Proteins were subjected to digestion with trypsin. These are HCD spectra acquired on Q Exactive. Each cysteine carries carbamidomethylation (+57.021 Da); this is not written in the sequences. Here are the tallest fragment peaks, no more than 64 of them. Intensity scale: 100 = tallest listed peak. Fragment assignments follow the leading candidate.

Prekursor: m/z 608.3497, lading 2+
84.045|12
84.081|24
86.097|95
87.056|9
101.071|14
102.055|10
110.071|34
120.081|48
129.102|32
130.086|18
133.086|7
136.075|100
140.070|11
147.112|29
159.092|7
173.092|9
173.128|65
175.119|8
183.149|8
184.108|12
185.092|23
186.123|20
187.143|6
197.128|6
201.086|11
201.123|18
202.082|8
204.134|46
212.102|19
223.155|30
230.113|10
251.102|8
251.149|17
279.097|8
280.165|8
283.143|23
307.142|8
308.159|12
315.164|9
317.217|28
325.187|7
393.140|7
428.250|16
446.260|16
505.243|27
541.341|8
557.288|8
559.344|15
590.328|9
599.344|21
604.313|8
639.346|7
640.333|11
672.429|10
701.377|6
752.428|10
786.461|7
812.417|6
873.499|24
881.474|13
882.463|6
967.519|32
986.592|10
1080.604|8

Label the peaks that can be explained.
immonium E-H2O: 84.045
immonium K-NH3: 84.081
immonium L/I: 86.097
immonium N: 87.056
a1: 101.071
immonium E: 102.055
y1-H2O: 129.102
y1-NH3: 130.086
y1: 147.112
y2-H2O: 186.123
y2: 204.134
b2-H2O: 212.102
b2: 230.113
ISN internal: 315.164
y3: 317.217
b3-H2O: 325.187
y4-H2O: 428.250
y4: 446.260
y5: 559.344
prec-H2O^2: 599.344
b6-H2O: 639.346
b6-NH3: 640.333
y6: 672.429
b7-H2O: 752.428
y8: 873.499
b8-H2O: 881.474
b8-NH3: 882.463
y9: 986.592

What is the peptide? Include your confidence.
QTISNLLEIGK
Certainty: 0.99

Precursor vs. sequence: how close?
The calculated value is m/z 608.3508, and the resulting error is -1.8 ppm.

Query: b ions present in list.
b2.

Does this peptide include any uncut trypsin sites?
Count: 0.